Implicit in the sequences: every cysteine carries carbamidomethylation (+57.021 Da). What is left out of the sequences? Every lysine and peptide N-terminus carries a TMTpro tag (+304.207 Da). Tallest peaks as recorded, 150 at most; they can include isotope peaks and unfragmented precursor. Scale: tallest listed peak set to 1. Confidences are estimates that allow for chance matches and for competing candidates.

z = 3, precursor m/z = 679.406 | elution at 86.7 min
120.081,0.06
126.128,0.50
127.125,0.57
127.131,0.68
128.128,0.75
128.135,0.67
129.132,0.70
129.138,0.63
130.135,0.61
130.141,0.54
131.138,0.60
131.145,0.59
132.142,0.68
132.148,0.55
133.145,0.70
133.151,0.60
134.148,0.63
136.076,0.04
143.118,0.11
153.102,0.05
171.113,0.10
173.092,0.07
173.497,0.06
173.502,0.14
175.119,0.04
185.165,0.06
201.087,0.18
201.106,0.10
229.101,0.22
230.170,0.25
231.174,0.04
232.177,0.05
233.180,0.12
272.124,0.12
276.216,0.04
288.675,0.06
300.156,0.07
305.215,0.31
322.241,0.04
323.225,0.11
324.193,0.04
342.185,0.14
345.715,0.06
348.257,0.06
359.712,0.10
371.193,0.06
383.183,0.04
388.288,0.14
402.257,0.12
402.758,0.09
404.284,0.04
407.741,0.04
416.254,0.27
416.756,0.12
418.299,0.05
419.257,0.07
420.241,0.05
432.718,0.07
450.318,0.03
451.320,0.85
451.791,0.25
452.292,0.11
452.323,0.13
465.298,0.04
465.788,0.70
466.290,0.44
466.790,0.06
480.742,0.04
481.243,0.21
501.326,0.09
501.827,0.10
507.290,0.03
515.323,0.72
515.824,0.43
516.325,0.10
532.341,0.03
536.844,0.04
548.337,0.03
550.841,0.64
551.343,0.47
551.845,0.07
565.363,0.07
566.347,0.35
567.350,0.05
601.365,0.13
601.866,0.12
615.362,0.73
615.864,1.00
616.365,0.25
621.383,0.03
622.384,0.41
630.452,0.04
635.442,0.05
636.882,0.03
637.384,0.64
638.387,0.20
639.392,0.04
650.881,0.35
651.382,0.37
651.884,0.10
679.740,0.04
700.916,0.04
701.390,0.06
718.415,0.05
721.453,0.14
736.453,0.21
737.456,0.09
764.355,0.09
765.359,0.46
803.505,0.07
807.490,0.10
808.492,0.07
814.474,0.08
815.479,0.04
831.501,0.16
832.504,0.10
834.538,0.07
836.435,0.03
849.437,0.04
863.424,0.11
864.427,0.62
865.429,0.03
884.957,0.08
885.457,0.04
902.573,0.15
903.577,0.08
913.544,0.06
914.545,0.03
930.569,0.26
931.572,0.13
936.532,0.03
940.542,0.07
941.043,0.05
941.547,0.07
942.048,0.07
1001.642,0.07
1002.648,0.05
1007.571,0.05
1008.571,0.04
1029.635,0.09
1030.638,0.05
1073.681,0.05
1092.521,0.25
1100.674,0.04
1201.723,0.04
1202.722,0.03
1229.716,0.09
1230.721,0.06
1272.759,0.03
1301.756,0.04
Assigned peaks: 451.320 (y1 +K), 566.347 (y2 +D), 637.384 (y3 +A), 736.453 (y4 +V), 807.490 (y5 +A), 936.532 (y6 +E), 1007.571 (y7 +A), 288.675 (b2^2 +RD), 324.193 (b3^2 +A), 718.415 (b4 +A), 359.712 (b4^2), 831.501 (b5 +L), 416.254 (b5^2), 930.569 (b6 +V), 465.788 (b6^2), 1029.635 (b7 +V), 515.323 (b7^2), 1100.674 (b8 +A), 550.841 (b8^2), 1229.716 (b9 +E), 615.362 (b9^2), 650.881 (b10^2 +A), 548.337 (y2-H2O), 1301.756 (y10-NH3), 651.382 (y10-NH3^2), 701.390 (b4-NH3), 814.474 (b5-NH3), 407.741 (b5-NH3^2), 913.544 (b6-NH3), 803.505 (a5), 902.573 (a6), 1001.642 (a7), 1201.723 (a9), 143.118 (int(VA-CO)), 171.113 (int(VA)), 173.092 (int(AE-CO)), 201.087 (int(AE)), 272.124 (int(AEA)), 300.156 (int(VAE)), 371.193 (int(DAAL)), 305.215 (cleaved tag), 126.128 (reporter), 127.125 (reporter), 127.131 (reporter), 128.128 (reporter), 128.135 (reporter), 129.132 (reporter), 129.138 (reporter), 130.135 (reporter), 130.141 (reporter), 131.138 (reporter), 131.145 (reporter), 132.142 (reporter), 132.148 (reporter), 133.145 (reporter), 133.151 (reporter), 134.148 (reporter), 416.756 (b5^2+i), 452.323 (y1+i), 466.290 (b6^2+i), 466.790 (b6^2+2i), 515.824 (b7^2+i), 516.325 (b7^2+2i), 551.343 (b8^2+i), 551.845 (b8^2+2i), 567.350 (y2+i), 615.864 (b9^2+i), 616.365 (b9^2+2i), 638.387 (y3+i), 639.392 (y3+2i), 651.884 (y10-NH3^2+i), 737.456 (y4+i), 808.492 (y5+i), 815.479 (b5-NH3+i), 832.504 (b5+i), 903.577 (a6+i), 914.545 (b6-NH3+i), 931.572 (b6+i), 1002.648 (a7+i), 1008.571 (y7+i), 1030.638 (b7+i), 1202.722 (a9+i), 1230.721 (b9+i)
Peptide call: RDAALVVAEAVADK
Match confidence: 0.99
Calculated mass: 2035.1923 Da
Share of listed intensity explained: 78%
From protein: Ran GTPase-activating protein 1 (Rangap1, A0A0G2K5R3)
Organism: Rattus norvegicus
Measured neutral mass: 2035.196 Da
Order not fixed by the main ion series: R1-D2
Probable second peptide in the scan: DTEDVPMILVGNK (3+), giving 565.363 (y2), 622.384 (y3), 721.453 (y4), 765.359 (b4), 834.538 (y5), 864.427 (b5), 1092.521 (b7)

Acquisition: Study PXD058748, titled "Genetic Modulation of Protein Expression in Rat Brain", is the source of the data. The sample under study is from Rattus norvegicus. Sample details: material: whole brain. Protease: trypsin. Note that the data were acquired on Orbitrap Fusion with HCD fragmentation.